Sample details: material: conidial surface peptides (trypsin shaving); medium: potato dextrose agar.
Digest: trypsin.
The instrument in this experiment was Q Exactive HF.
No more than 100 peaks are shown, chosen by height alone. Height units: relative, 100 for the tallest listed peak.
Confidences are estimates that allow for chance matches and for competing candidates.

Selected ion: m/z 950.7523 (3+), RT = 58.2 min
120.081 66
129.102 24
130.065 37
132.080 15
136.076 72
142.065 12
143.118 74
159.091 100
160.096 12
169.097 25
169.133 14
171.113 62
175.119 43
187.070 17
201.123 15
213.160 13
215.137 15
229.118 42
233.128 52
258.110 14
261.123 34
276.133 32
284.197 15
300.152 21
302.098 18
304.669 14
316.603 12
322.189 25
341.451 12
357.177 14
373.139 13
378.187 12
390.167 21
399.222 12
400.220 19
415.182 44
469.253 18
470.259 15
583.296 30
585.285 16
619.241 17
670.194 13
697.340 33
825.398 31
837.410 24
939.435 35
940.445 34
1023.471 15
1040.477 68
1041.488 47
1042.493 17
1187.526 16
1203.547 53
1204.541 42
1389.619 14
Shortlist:
* AVIDADPYENDGSNWYTNQNNFFR, very strong
Modifications: none | Calculated monoisotopic mass: 2849.2318 Da | Matched intensity: 77% | Observed mass: 2849.235 Da | Peptide ends: one end was not made by the enzyme
Ion assignments: y1 = 175.119, y2 = 322.189, y3 = 469.253, y4 = 583.296, y5 = 697.340, y6 = 825.398, y7 = 939.435, y8 = 1040.477, y9 = 1203.547, y10 = 1389.619, b2 = 171.113, b3 = 284.197, b4 = 399.222, b6 = 585.285, y8-NH3 = 1023.471, a2 = 143.118, internal DA = 187.070, internal ID-CO = 201.123, internal VI = 213.160, internal ID = 229.118, internal PY-CO = 233.128, internal PY = 261.123, internal IDA = 300.152, internal DAD = 302.098, internal PYE = 390.167, internal IDAD = 415.182, F immonium = 120.081, Y immonium = 136.076, W immonium = 159.091, W immonium isotope = 160.096, y7 isotope = 940.445, y8 isotope = 1041.488, y8 2nd isotope = 1042.493, y9 isotope = 1204.541